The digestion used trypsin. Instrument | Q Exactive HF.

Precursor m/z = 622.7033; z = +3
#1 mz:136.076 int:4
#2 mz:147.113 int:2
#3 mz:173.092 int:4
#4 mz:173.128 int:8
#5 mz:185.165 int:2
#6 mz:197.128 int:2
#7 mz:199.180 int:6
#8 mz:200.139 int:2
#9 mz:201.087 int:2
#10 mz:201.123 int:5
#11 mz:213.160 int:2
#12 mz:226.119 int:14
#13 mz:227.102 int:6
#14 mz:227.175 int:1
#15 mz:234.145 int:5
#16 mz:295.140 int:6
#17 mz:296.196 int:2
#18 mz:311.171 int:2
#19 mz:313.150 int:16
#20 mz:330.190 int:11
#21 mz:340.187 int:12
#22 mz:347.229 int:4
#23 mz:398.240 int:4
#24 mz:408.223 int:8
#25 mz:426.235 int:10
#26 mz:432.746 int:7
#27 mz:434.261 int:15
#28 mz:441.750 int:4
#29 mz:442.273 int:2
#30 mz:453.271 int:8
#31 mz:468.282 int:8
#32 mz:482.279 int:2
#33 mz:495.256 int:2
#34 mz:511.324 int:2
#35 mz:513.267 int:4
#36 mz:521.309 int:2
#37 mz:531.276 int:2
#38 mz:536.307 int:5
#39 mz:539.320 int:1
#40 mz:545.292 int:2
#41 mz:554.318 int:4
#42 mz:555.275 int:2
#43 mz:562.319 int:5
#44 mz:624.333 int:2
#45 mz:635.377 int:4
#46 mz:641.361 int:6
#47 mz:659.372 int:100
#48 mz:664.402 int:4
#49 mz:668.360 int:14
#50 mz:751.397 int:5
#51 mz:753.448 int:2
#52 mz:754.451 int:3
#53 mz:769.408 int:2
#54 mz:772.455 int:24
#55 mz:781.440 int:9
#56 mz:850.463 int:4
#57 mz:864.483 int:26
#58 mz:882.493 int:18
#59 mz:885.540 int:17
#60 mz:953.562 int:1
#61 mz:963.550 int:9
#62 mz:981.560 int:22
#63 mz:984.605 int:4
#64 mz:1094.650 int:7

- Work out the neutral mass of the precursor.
  1865.088 Da, the result of (m/z minus 1.00728) times 3.

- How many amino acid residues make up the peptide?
  17 amino acid residues.

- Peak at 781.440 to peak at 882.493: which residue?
  The two peaks differ by 101.053; this matches threonine (T), residue mass 101.048.

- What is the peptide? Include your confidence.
  AEKPELLTVILPQSLSK - 99%

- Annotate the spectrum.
  y1 147.113, a2 173.092, internal TV-CO 173.128, internal VI-CO 185.165, internal LL-CO 199.180, b2 201.087, internal TV 201.123, internal VI 213.160, internal PQ 226.119, internal PE 227.102, internal LL 227.175, y2 234.145, internal PQS-H2O 295.140, b3-H2O 311.171, internal PQS 313.150, y6^2 330.190, internal PEL 340.187, y3 347.229, a4 398.240, b4-H2O 408.223, b4 426.235, b8-H2O^2 432.746, y4 434.261, b8^2 441.750, internal PELL 453.271, internal KPEL 468.282, b9-H2O^2 482.279, internal PQSLS 513.267, y5-NH3 545.292, internal PELLT 554.318, b5 555.275, y5 562.319, y6-H2O 641.361, y6 659.372, b6 668.360, a7 753.448, y7-H2O 754.451, y7 772.455, b7 781.440, b8-H2O 864.483, b8 882.493, y8 885.540, a9 953.562, b9-H2O 963.550, b9 981.560, y9 984.605, b10 1094.650

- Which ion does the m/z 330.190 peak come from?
  Assignment for m/z 330.190: y6^2, i.e. the last 6 residues (PQSLSK), charge 2+.

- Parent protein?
  Uncharacterized protein (KK1_025976, A0A151SB92), residues 203 to 219.